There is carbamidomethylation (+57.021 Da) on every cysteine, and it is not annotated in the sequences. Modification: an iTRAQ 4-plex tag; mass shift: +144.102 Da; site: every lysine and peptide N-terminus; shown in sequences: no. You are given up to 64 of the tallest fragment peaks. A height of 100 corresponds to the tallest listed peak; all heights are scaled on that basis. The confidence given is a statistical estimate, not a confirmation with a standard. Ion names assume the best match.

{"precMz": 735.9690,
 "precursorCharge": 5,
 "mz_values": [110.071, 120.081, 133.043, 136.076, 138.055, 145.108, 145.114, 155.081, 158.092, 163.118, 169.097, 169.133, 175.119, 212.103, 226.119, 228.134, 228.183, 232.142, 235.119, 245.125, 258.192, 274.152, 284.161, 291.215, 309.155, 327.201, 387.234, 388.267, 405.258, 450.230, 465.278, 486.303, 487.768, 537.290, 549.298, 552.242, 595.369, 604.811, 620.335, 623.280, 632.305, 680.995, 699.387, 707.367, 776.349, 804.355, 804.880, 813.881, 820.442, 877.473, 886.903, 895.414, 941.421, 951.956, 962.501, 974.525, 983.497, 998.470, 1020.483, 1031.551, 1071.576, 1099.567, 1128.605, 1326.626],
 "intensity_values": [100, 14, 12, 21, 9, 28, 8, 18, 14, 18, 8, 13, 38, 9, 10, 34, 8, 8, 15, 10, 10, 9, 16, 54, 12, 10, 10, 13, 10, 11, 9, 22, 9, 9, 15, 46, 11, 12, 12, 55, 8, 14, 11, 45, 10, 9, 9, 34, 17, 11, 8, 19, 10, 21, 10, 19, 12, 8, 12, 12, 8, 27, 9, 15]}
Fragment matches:
  175.119 y1 +R
  450.230 y4 +STS
  549.298 y5 +V
  620.335 y6 +A
  707.367 y7 +S
  877.473 y9 +GL
  974.525 y10 +P
  487.768 y10 2+
  1031.551 y11 +G
  1128.605 y12 +P
  962.501 b8
  1099.567 b9 +H
  813.881 b14 2+
  895.414 b15 2+ +Y
  951.956 b16 2+ +L
  1020.483 b17 2+ +H
  158.092 y1-NH3
  245.125 y2-NH3
  804.880 b14-H2O 2+
  886.903 b15-NH3 2+
  155.081 PG internal
  212.103 GPG internal
  226.119 PQ internal
  235.119 HP internal
  284.161 PVS internal
  309.155 PGPG internal
  110.071 immonium H
  136.076 immonium Y
  145.108 tag ion
Peptide call: RAEATSTTHHSTSDYLHPVSPQPGPGLSAVSTSR
Chance of being right: 90%
Molecular formula: C153[13C]3H247N48[15N]O54
Calculated mass: 3674.8159 Da
Precursor mass error: -2.0 ppm
Matched intensity: 52%
Cleavages seen: 15 of 33
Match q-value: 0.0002

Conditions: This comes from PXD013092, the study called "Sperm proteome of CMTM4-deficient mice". The sample was obtained from Mus musculus. Conditions of this sample: material: sperm; itraq mix: Cmtm4 knockout and wild type. Digestion enzyme: trypsin. Spectra from Q Exactive.